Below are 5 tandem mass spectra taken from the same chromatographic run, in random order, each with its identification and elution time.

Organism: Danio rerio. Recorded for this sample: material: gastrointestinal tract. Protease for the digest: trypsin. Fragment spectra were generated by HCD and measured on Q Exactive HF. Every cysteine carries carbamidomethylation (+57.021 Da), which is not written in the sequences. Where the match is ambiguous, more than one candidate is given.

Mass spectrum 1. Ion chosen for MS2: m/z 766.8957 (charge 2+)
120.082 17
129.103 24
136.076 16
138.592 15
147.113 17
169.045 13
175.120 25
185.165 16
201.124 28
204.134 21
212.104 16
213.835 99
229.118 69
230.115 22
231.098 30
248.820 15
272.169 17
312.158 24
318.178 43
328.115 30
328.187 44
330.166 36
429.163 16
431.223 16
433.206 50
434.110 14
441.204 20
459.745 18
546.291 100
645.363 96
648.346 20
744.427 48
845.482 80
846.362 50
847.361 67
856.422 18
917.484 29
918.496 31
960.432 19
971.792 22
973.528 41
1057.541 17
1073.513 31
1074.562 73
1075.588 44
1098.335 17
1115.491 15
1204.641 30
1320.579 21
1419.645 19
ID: IDTETQTVVLDNGK
Confidence: confident
Ion assignments: [(129.103, "y1-H2O"), (147.113, "y1"), (201.124, "a2"), (204.134, "y2"), (212.104, "internal TQ-H2O"), (229.118, "b2"), (230.115, "internal TQ"), (231.098, "internal TE"), (312.158, "b3-H2O"), (318.178, "y3"), (328.187, "internal VLD"), (330.166, "b3"), (433.206, "y4"), (441.204, "b4-H2O"), (546.291, "y5"), (645.363, "y6"), (744.427, "y7"), (845.482, "y8"), (973.528, "y9"), (1057.541, "y10-NH3")]
RT (min): 27.7

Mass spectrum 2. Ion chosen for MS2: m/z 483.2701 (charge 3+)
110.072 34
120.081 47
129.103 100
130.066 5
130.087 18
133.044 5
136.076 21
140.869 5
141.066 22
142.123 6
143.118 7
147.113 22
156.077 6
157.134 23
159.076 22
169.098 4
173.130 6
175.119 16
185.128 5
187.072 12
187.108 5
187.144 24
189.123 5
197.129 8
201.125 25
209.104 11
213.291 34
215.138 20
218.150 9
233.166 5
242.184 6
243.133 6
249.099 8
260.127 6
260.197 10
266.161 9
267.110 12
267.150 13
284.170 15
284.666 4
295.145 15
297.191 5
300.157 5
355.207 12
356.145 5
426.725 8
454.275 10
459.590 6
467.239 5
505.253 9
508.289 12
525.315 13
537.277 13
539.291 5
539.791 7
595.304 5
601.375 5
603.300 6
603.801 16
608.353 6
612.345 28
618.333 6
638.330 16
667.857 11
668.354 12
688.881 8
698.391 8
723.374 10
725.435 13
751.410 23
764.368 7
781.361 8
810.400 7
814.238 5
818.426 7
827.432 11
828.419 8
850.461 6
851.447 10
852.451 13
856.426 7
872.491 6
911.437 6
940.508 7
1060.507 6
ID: LKEHLEYFQLK
Confidence: confident
Ion assignments: [(110.072, "immonium H"), (120.081, "immonium F"), (129.103, "y1-H2O"), (130.087, "y1-NH3"), (136.076, "immonium Y"), (147.113, "y1"), (242.184, "b2"), (260.197, "y2"), (508.289, "b4"), (539.291, "y8²⁺"), (595.304, "y9-NH3²⁺"), (603.801, "y9²⁺"), (667.857, "y10²⁺"), (668.354, "y10²⁺ iso1"), (698.391, "y5"), (810.400, "y6-NH3"), (827.432, "y6"), (940.508, "y7")]
RT (min): 39.5

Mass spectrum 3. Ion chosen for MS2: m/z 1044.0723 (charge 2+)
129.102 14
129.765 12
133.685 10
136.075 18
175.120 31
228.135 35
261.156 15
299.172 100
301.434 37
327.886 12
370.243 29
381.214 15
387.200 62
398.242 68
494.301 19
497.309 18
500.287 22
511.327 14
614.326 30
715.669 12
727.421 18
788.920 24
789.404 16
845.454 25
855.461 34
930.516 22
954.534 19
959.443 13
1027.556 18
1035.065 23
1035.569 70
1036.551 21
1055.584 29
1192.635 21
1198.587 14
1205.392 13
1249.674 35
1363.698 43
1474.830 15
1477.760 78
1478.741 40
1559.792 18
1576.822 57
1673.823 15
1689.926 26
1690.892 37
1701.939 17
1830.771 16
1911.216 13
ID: LNAVIVNNGHTVQINLPDR
Confidence: confident
Ion assignments: [(175.120, "y1"), (228.135, "b2"), (299.172, "b3"), (381.214, "b4-NH3"), (387.200, "y3"), (398.242, "b4"), (494.301, "b5-NH3"), (500.287, "y4"), (511.327, "b5"), (614.326, "y5"), (727.421, "y6"), (788.920, "y14²⁺"), (845.454, "y15²⁺"), (855.461, "y7"), (930.516, "y17²⁺"), (954.534, "y8"), (1035.065, "precursor-H2O²⁺"), (1035.569, "precursor-NH3²⁺"), (1055.584, "y9"), (1192.635, "y10"), (1249.674, "y11"), (1363.698, "y12"), (1477.760, "y13"), (1559.792, "y14-NH3"), (1576.822, "y14"), (1689.926, "y15")]
RT (min): 60.4

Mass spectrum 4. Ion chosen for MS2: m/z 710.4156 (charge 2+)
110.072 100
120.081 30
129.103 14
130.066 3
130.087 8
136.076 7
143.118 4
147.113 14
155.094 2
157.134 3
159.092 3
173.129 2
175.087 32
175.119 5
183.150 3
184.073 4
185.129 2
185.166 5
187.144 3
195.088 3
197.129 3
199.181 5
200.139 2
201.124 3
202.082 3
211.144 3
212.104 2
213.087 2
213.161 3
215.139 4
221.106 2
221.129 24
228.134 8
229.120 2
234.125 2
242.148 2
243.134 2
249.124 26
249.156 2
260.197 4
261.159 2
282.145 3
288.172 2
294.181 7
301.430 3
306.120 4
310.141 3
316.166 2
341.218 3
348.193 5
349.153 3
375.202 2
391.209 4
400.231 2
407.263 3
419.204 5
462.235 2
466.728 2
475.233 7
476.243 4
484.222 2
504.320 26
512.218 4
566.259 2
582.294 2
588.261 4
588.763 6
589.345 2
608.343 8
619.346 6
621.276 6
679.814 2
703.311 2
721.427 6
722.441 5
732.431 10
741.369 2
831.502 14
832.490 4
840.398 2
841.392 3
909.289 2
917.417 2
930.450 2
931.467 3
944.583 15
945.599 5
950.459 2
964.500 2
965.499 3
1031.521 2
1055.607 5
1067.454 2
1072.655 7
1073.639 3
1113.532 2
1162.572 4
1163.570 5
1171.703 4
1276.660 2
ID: TFVQLVLDPIFK
Confidence: confident
Ion assignments: [(120.081, "immonium F"), (129.103, "y1-H2O"), (130.087, "y1-NH3"), (147.113, "y1"), (221.129, "a2"), (249.124, "b2"), (294.181, "y2"), (341.218, "internal VQL"), (348.193, "b3"), (375.202, "internal FVQ"), (407.263, "y3"), (504.320, "y4"), (619.346, "y5"), (732.431, "y6"), (831.502, "y7"), (944.583, "y8"), (1055.607, "y9-NH3"), (1072.655, "y9"), (1171.703, "y10")]
RT (min): 75.4

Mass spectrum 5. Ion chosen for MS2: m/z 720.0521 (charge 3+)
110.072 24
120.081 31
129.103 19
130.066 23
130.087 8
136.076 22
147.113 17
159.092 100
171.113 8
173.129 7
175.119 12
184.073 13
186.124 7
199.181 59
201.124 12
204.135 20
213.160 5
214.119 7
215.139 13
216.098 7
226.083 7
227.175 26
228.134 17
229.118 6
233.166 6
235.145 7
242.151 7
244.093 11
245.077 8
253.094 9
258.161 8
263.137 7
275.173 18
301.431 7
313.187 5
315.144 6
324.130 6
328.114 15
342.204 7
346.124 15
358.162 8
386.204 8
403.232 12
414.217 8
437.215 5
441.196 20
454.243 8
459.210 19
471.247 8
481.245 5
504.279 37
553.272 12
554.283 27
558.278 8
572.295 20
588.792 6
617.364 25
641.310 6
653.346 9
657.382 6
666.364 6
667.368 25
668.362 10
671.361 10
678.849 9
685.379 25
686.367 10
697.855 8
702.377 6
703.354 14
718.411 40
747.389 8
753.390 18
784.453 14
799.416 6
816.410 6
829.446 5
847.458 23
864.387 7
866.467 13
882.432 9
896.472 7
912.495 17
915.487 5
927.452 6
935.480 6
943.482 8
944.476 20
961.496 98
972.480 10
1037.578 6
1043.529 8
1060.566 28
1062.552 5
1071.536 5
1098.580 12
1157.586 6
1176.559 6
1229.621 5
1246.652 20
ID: IIDETIVQWVNETLTQAGK
Confidence: confident
Ion assignments: [(129.103, "y1-H2O"), (130.087, "y1-NH3"), (147.113, "y1"), (159.092, "immonium W"), (186.124, "y2-H2O"), (199.181, "a2"), (201.124, "internal ID-CO"), (204.135, "y2"), (213.160, "internal IV"), (214.119, "internal VN"), (215.139, "internal TI"), (216.098, "internal NE-CO"), (226.083, "internal NE-H2O"), (227.175, "b2"), (228.134, "internal VQ"), (229.118, "internal ID"), (244.093, "internal NE"), (245.077, "internal DE"), (275.173, "y3"), (315.144, "internal QW"), (328.114, "internal DET-H2O"), (342.204, "b3"), (346.124, "internal DET"), (358.162, "internal IDE"), (386.204, "y4-NH3"), (403.232, "y4"), (414.217, "internal VQW"), (459.210, "internal IDET"), (471.247, "b4"), (504.279, "y5"), (554.283, "b5-H2O"), (572.295, "b5"), (617.364, "y6"), (657.382, "a6"), (667.368, "b6-H2O"), (678.849, "y12-H2O²⁺"), (685.379, "b6"), (718.411, "y7"), (784.453, "b7"), (829.446, "y8-H2O"), (847.458, "y8"), (943.482, "y9-H2O"), (944.476, "y9-NH3"), (961.496, "y9"), (1043.529, "y10-NH3"), (1060.566, "y10"), (1098.580, "b9"), (1229.621, "y11-NH3"), (1246.652, "y11")]
RT (min): 74.9